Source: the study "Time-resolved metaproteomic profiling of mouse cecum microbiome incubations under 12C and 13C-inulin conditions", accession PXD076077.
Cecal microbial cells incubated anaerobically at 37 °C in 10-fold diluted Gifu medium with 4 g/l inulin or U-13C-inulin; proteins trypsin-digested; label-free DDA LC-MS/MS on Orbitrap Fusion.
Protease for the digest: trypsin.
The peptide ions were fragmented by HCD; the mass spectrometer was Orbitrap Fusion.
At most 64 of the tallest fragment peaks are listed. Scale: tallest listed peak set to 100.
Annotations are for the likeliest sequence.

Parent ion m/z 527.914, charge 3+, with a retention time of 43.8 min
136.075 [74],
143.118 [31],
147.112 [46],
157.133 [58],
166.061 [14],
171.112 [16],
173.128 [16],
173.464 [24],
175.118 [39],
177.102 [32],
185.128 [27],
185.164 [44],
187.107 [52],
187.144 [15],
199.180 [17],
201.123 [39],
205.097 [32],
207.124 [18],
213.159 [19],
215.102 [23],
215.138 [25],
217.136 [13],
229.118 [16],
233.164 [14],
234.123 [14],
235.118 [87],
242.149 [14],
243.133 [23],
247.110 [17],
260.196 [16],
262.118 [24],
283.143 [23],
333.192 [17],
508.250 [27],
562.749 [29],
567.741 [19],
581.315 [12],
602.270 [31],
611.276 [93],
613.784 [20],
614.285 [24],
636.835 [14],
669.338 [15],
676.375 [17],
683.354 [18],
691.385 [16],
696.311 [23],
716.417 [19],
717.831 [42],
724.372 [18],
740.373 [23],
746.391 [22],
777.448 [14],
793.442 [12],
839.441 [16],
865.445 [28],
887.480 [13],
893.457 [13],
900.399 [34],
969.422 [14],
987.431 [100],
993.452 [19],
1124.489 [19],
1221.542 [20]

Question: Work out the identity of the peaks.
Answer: 175.118 -> y1 +R; 508.250 -> y4 +GFE; 696.311 -> y6 +GM; 900.399 -> y8 +GF; 987.431 -> y9 +S; 1124.489 -> y10 +H; 562.749 -> y10++; 1221.542 -> y11 +P; 611.276 -> y11++; 717.831 -> y14++ +GGV; 205.097 -> b2 +FG; 262.118 -> b3 +G; 969.422 -> y9-H2O; 602.270 -> y11-H2O++; 177.102 -> a2; 234.123 -> a3

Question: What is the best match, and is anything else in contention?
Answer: FGGVPHSGFGMGFER
Confidence: 99%

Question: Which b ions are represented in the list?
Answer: b2 and b3.

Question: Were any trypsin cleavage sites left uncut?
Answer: None present.

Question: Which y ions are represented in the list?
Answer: y1, y4, y6, y8, y9, y10, y11 and y14.